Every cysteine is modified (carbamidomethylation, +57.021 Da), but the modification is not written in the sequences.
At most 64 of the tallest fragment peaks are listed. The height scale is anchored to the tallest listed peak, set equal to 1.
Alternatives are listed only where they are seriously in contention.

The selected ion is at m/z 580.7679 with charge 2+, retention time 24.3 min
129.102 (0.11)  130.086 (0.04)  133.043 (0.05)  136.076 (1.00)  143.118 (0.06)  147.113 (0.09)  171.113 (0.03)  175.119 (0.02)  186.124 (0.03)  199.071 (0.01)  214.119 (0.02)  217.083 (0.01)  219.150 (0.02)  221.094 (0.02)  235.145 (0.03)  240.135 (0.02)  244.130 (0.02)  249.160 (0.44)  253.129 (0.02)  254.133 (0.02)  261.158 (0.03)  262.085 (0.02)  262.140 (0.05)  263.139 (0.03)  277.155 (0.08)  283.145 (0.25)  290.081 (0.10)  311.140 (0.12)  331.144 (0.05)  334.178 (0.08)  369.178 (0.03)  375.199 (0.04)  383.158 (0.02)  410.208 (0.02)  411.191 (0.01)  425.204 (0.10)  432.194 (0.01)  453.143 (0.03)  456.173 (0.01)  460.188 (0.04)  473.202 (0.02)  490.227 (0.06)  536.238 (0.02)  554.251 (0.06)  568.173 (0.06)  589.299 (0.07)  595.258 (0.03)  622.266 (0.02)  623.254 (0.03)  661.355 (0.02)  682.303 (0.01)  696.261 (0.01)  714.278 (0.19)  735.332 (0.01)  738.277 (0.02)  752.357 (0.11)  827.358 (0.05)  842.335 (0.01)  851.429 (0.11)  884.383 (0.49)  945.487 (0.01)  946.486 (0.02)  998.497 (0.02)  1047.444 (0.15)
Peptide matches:
* LYGICEYDK, probability 0.99
Monoisotopic mass: 1159.5220 Da
Peak annotations:
136.08  immonium Y
884.38  y7
249.16  a2
714.28  y5
1047.44  y8
129.10  y1-H2O
425.20  y3
290.08  int(CE)
147.11  y1
334.18  b3
277.16  b2
554.25  y4
143.12  int(GI-CO)
568.17  int(CEYD)
262.14  y2
827.36  y6
133.04  immonium C(cam)
331.14  int(GIC)
130.09  y1-NH3
460.19  int(GICE)
453.14  int(CEY)
171.11  int(GI)
536.24  y4-H2O
244.13  y2-H2O
221.09  int(YG)
262.09  int(CE-CO)
696.26  y5-H2O
Further peaks fit a co-eluting peptide: YFVYVDNNK (2+, m/z 581.28): y2 261.16, b2 311.14, y3 375.20, b3 410.21, y4 490.23, y5 589.30, y6 752.36, y7 851.43, y8 998.50

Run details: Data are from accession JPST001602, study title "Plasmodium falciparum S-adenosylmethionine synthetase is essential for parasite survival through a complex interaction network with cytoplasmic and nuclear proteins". Sample details: organism: Plasmodium falciparum; strain: NF54; extract: streptavidin pull-down of biotinylated proteins; method: nanoLC-MS/MS Orbitrap Exploris 480 DDA positive mode. Protease used: trypsin. Peptide fragmentation: HCD.